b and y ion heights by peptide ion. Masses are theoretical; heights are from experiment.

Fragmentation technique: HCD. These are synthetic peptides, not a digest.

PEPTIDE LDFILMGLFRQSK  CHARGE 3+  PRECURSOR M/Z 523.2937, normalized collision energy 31
(147.11 12) y1+
(229.12 41) b2+
(362.20 4) y3+
(376.19 31) b3+
(418.24 14) y7++
(483.76 29) y8++
(489.27 6) b4+
(518.30 6) y4+
(540.31 100) y9++
(596.85 49) y10++
(665.37 18) y5+
(670.38 74) y11++
(727.89 69) y12++
(733.40 4) b6+
(835.48 52) y7+
(966.52 36) y8+
(1079.60 30) y9+

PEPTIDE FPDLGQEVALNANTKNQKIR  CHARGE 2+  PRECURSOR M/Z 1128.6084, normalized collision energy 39
(175.12 41) y1+
(245.13 18) b2+
(288.20 13) y2+
(360.16 100) b3+
(416.30 16) y3+
(473.24 17) b4+
(530.26 9) b5+
(544.36 16) y4+
(685.90 5) y12++
(786.49 16) y6+
(787.36 13) b7+
(886.43 4) b8+
(887.54 22) y7+
(949.03 3) y17++
(1001.59 27) y8+
(1072.62 34) y9+
(1186.67 62) y10+
(1299.75 53) y11+
(1370.79 81) y12+
(1469.85 38) y13+
(1598.90 24) y14+
(1726.96 5) y15+
(1783.98 20) y16+
(1897.06 5) y17+

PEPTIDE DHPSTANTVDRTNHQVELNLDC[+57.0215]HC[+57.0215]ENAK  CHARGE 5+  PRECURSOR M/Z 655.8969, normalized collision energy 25
(147.11 8) y1+
(218.15 2) y2+
(253.09 100) b2+
(332.19 4) y3+
(379.67 4) y6++
(459.68 33) y7++
(516.24 8) b14+++
(558.92 13) b15+++
(573.74 2) y9++
(591.95 4) b16+++
(621.27 12) y5+
(630.76 6) y10++
(634.96 5) b17+++
(648.30 10) b12++
(672.66 4) b18+++
(687.30 8) y11++
(705.32 6) b13++
(710.67 3) b19+++
(751.82 17) y12++
(758.33 8) y6+
(773.85 12) b14++
(785.02 4) y19+++
(786.71 10) b21+++
(801.36 20) y13++
(818.04 5) y20+++
(824.35 3) b8+
(837.88 3) b15++
(851.72 3) y21+++
(865.39 3) y14++
(889.74 6) y22+++
(913.42 3) y23+++
(918.36 4) y7+
(976.11 5) y25+++
(1033.38 5) y8+
(1119.51 3) y18++

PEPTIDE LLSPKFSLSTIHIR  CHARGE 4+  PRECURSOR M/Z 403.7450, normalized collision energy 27
(175.12 12) y1+
(213.13 26) y3++
(227.18 19) b2+
(269.68 11) y4++
(270.18 4) b5++
(288.20 18) y2+
(320.20 10) y5++
(363.72 23) y6++
(401.24 14) y10+++
(420.26 8) y7++
(425.26 77) y3+
(433.59 60) y11+++
(462.60 100) y12+++
(463.77 13) y8++
(500.30 12) y13+++
(537.31 27) y9++
(537.81 12) b10++
(538.35 31) y4+
(539.36 7) b5+
(601.36 21) y10++
(639.39 27) y5+
(649.88 25) y11++
(693.40 7) y12++
(726.43 38) y6+
(773.46 2) b7+
(839.51 6) y7+
(926.54 12) y8+
(1073.61 12) y9+
(1074.62 6) b10+

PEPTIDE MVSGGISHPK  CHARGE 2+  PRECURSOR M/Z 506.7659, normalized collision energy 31
(147.11 1) y1+
(231.12 24) b2+
(244.17 11) y2+
(318.15 3) b3+
(319.68 1) y6++
(348.20 2) y7++
(381.22 4) y3+
(391.71 5) y8++
(432.19 1) b5+
(441.25 3) y9++
(468.26 7) y4+
(545.28 1) b6+
(581.34 2) y5+
(632.31 1) b7+
(638.36 7) y6+
(695.38 14) y7+
(782.42 100) y8+
(881.48 11) y9+

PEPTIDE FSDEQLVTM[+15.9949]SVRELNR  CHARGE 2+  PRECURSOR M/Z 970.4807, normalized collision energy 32
(175.12 63) y1+
(235.11 7) b2+
(289.16 6) y2+
(350.13 7) b3+
(402.25 30) y3+
(479.18 17) b4+
(531.29 12) y4+
(607.24 21) b5+
(720.32 25) b6+
(731.40 26) y12++
(795.92 100) y13++
(819.39 16) b7+
(853.43 15) y14++
(896.95 6) y15++
(920.44 12) b8+
(1765.84 7) b15+

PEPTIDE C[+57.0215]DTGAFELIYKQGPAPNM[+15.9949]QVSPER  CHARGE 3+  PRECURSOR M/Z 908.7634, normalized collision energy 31
(175.12 37) y1+
(276.06 100) b2+
(377.11 57) b3+
(401.21 45) y3+
(434.13 24) b4+
(488.25 65) y4+
(505.17 39) b5+
(537.26 66) y9++
(587.31 16) y5+
(621.30 9) y11++
(649.81 10) b11++
(649.81 10) y12++
(652.24 14) b6+
(713.84 13) b12++
(713.84 13) y13++
(715.37 13) y6+
(777.89 62) y14++
(781.28 13) b7+
(859.42 67) y15++
(862.41 17) y7+
(894.37 26) b8+
(915.96 20) y16++
(972.50 36) y17++
(976.45 9) y8+
(1007.45 15) b9+
(1037.03 42) y18++
(1073.50 72) y9+
(1110.56 46) y19++
(1146.08 11) y20++
(1174.59 25) y21++
(1225.11 19) y22++
(1241.59 35) y11+
(1298.61 61) b11+
(1298.62 61) y12+
(1426.67 35) b12+
(1426.67 35) y13+
(1717.83 10) y15+

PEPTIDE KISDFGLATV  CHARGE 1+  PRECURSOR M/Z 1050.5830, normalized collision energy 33
(219.13 14) y2+
(242.19 14) b2+
(329.22 28) b3+
(444.25 90) b4+
(648.34 44) b6+
(761.42 100) b7+
(832.46 86) b8+
(933.50 37) b9+